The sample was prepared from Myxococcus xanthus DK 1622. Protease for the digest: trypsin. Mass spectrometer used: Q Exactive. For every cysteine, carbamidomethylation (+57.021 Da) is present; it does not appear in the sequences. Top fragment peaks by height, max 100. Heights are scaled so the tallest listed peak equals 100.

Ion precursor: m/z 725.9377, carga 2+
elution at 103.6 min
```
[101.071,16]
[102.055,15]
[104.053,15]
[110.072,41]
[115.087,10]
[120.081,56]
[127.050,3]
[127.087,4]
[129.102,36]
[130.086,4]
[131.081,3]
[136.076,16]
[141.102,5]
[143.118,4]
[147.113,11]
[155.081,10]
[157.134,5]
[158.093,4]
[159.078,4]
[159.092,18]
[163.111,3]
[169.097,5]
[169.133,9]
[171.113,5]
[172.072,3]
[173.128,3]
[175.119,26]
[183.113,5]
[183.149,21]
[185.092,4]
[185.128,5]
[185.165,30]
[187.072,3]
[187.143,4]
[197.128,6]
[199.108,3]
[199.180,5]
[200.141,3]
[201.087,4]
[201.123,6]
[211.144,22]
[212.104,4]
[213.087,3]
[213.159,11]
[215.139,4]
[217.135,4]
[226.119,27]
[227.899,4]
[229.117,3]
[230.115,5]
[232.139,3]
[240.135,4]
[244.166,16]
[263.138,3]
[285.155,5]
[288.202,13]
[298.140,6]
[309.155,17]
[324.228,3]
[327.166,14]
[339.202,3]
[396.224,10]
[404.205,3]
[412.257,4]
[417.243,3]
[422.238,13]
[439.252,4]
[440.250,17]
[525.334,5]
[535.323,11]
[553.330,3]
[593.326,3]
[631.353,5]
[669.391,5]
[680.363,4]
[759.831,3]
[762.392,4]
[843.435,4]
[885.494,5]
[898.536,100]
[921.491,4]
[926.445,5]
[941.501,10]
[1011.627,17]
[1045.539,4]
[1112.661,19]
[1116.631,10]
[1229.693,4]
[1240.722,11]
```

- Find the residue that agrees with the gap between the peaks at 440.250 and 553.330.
  The residue matching the gap of 113.080 is leucine or isoleucine (L/I), residue mass 113.084.

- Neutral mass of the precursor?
  1449.861 Da = 2 × (m/z − 1.00728).

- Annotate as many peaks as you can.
  175.119  y1
288.202  y2
417.243  y3
898.536  y8
1011.627  y9
1112.661  y10
1240.722  y11
669.391  y12++
211.144  b2
339.202  b3
440.250  b4
553.330  b5
158.093  y1-NH3
422.238  b4-H2O
535.323  b5-H2O
183.149  a2
412.257  a4
525.334  a5
309.155  int. PQT-H2O
327.166  int. PQT
101.071  immonium Q
102.055  immonium E

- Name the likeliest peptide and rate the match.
  1) LPQTLPALLSELR, probability 99%

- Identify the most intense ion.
  Ion y8 is the peak at m/z 898.536: the last 8 residues (PALLSELR), charge 1+.

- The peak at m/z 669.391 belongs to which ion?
  The peak at m/z 669.391 is assigned to y12++, which represents the last 12 residues (PQTLPALLSELR), charge 2+.